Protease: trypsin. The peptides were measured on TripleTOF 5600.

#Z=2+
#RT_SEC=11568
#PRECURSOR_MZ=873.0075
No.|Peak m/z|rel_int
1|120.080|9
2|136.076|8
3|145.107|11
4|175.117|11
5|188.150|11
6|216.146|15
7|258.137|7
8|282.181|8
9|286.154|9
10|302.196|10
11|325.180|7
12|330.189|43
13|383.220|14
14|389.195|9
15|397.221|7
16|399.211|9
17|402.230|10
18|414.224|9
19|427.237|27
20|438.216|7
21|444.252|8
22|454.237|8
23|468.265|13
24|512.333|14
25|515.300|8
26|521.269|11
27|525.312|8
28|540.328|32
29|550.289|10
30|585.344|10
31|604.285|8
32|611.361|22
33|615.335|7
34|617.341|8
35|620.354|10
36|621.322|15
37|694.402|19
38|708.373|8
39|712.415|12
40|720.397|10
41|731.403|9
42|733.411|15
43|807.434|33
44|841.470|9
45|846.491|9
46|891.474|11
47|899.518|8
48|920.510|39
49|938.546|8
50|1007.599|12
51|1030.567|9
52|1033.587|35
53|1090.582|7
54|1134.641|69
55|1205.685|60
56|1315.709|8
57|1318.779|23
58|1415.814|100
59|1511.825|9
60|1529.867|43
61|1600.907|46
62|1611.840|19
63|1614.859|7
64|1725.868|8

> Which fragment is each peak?
175.12 y1 +R, 550.29 y4 +MML, 621.32 y5 +A, 720.40 y6 +V, 807.43 y7 +S, 920.51 y8 +L, 1033.59 y9 +I, 1134.64 y10 +T, 1205.69 y11 +A, 1318.78 y12 +L, 1415.81 y13 +P, 1529.87 y14 +N, 216.15 b1 +[+144.1021]-A, 330.19 b2 +N, 427.24 b3 +P, 540.33 b4 +L, 611.36 b5 +A, 712.42 b6 +T, 604.29 y5-17, 1511.83 y14-18, 694.40 b6-18, 1007.60 b9-18, 188.15 a1, 302.20 a2, 512.33 a4, 282.18 internal PLA

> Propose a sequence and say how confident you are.
[+144.1021]-ANPLATILSVAMMLR
Match confidence: 99%
Runners-up: none

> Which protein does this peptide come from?
3-isopropylmalate dehydrogenase (leuB, Q56268), residues 290 to 304.

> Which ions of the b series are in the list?
b1, b2, b3, b4, b5 and b6.

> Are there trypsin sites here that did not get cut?
No.